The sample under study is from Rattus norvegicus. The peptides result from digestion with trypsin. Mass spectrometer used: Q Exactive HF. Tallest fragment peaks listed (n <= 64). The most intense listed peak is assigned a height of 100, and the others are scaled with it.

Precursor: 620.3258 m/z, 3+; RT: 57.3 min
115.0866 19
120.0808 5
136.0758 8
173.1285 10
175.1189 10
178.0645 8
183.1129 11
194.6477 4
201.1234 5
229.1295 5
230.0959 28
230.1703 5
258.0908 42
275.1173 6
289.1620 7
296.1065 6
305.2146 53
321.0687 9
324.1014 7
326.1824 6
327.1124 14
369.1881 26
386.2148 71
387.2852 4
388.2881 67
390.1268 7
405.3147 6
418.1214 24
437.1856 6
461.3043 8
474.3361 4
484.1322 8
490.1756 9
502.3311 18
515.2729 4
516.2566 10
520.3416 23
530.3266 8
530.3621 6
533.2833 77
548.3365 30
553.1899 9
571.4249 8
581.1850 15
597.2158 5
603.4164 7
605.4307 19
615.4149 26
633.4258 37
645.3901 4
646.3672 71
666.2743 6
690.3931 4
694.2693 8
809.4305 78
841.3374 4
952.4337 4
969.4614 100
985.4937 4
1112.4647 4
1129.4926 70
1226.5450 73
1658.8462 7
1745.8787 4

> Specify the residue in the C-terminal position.
Residue: arginine (R).

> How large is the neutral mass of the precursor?
M = (m/z − 1.00728) × 3 = 1857.956 Da.

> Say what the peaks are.
imm. F at 120.0808, imm. Y at 136.0758, a2 at 173.1285, y1 at 175.1189, b2-H2O at 183.1129, b2 at 201.1234, PC[+57.0215]-CO internal at 230.0959, PC[+57.0215] internal at 258.0908, y3 at 289.1620, C[+57.0215]Y-CO internal at 296.1065, cleaved tag at 305.2146, C[+57.0215]C[+57.0215] internal at 321.0687, C[+57.0215]Y internal at 324.1014, y4-NH3 at 369.1881, y4 at 386.2148, PC[+57.0215]C[+57.0215] internal at 418.1214, C[+57.0215]YI internal at 437.1856, C[+57.0215]C[+57.0215]Y internal at 484.1322, SK[+304.2071]-H2O internal at 502.3311, y5-NH3 at 516.2566, SK[+304.2071] internal at 520.3416, K[+304.2071]P internal at 530.3621, y5 at 533.2833, PC[+57.0215]C[+57.0215]Y internal at 581.1850, C[+57.0215]C[+57.0215]YI internal at 597.2158, a3 at 605.4307, b3-H2O at 615.4149, b3 at 633.4258, y6 at 646.3672, K[+304.2071]PC[+57.0215] internal at 690.3931, PC[+57.0215]C[+57.0215]YI internal at 694.2693, y7 at 809.4305, PC[+57.0215]C[+57.0215]YIF internal at 841.3374, y8-NH3 at 952.4337, y8 at 969.4614, y9-NH3 at 1112.4647, y9 at 1129.4926, y10 at 1226.5450, y11 at 1658.8462, y12 at 1745.8787

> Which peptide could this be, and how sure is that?
1. LSK[+304.2071]PC[+57.0215]C[+57.0215]YIFPGGR	99%

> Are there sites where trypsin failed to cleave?
No.

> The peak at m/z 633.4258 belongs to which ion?
You are looking at b3 at m/z 633.4258, which corresponds to the first 3 residues (LSK), charge 1+.

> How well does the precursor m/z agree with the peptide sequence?
From the calculated m/z, 620.3258, an error of +0.1 ppm follows.